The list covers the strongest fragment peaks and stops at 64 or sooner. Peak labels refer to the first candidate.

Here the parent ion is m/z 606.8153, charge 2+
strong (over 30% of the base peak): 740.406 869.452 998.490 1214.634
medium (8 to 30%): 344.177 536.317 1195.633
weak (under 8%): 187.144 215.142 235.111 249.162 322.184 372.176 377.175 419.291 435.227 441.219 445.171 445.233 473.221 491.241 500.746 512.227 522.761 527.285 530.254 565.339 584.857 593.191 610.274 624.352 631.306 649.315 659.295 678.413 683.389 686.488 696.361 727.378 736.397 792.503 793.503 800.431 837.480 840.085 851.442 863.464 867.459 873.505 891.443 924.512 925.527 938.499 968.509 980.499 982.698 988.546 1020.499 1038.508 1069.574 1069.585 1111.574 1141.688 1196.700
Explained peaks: {"322.184": "y2", "536.317": "y3", "683.389": "y4", "740.406": "y5", "869.452": "y6", "435.227": "y6²⁺", "998.490": "y7", "1111.574": "y8", "215.142": "b2", "344.177": "b3", "473.221": "b4", "891.443": "b7", "1038.508": "b8", "851.442": "y6-H2O", "491.241": "y7-NH3²⁺", "512.227": "b5-H2O", "659.295": "b6-H2O", "1020.499": "b8-H2O", "187.144": "a2", "372.176": "LEE internal"}
Rank 1: TLEEGFK(+86.04)FR
Est. probability: 90%
PTMs: hydroxyisobutyrylation on K7; Formula: C56H85N13O17; Theoretical neutral mass: 1211.6186 Da; Precursor mass error: -2.1 ppm; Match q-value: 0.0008; Protein's organism: Mus musculus; Order taken from the database: none

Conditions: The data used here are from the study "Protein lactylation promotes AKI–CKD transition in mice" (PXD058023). The specimen is from Mus musculus. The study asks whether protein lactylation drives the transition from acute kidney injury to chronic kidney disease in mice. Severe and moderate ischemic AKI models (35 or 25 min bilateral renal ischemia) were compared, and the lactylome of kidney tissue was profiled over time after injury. The sample: material: kidney. Enzymatic digestion was performed using trypsin. The peptides were measured on timsTOF Pro. Multiply charged fragments may be listed at their singly charged m/z, since the data were charge-deconvoluted.